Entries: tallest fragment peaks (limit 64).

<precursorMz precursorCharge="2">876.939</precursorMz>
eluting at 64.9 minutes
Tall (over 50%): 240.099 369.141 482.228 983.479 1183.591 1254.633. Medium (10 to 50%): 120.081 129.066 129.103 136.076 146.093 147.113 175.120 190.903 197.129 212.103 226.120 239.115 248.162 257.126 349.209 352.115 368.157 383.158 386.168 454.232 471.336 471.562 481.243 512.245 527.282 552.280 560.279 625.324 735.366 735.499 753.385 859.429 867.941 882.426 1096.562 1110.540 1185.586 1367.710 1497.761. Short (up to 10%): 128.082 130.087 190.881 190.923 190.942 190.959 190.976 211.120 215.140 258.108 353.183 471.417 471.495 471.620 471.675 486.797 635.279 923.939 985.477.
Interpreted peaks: y(1) at 147.113; y(2) at 248.162; y(3) at 349.209; y(4) at 512.245; y(5) at 625.324; y(6) at 753.385; y(7) at 882.426; y(8) at 983.479; y(9) at 1096.562; y(10) at 1183.591; y(11) at 1254.633; y(12) at 1367.710; b(2) at 257.126; b(3) at 386.168; y(1)-H2O at 129.103; y(1)-NH3 at 130.087; y(6)-H2O at 735.366; b(2)-H2O at 239.115; b(2)-NH3 at 240.099; b(3)-H2O at 368.157; b(3)-NH3 at 369.141; b(4)-H2O at 481.243; b(4)-NH3 at 482.228; b(5)-H2O at 552.280; b(10)-H2O at 1110.540; parent-H2O^2 at 867.941; int(IT-H2O) at 197.129; int(IT) at 215.140; int(QE) at 258.108
Top candidate: QQEIASITEQLM(diox)TTK (90%)
Molecular formula: C72H125N19O29S
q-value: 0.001
Source protein: Telomere-associated protein RIF1 (RIF1, Q5UIP0)
Taxon: Homo sapiens
Observed mass: 1751.863 Da
Residues the ladder does not order: none

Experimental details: Organism of origin: Homo sapiens. Tandem affinity purification-mass spectrometry was used to find proteins bound to RIF1, a DNA end-joining factor acting downstream of 53BP1. SFB-tagged endogenous RIF1 (CRISPR knock-in) was purified from soluble and chromatin fractions of 293T cells. Reverse purifications used overexpressed SFB-tagged ASF1A or ASF1B. Recorded for this sample: strain: HEK293T; material: cells; genotype: SFB tag knock-in at endogenous RIF1 N-terminus; treatment: bait: SFB-RIF1; extract: chromatin fraction, tandem affinity purification. Protease: trypsin. The instrument in this experiment was Q Exactive HF; ions were fragmented by HCD.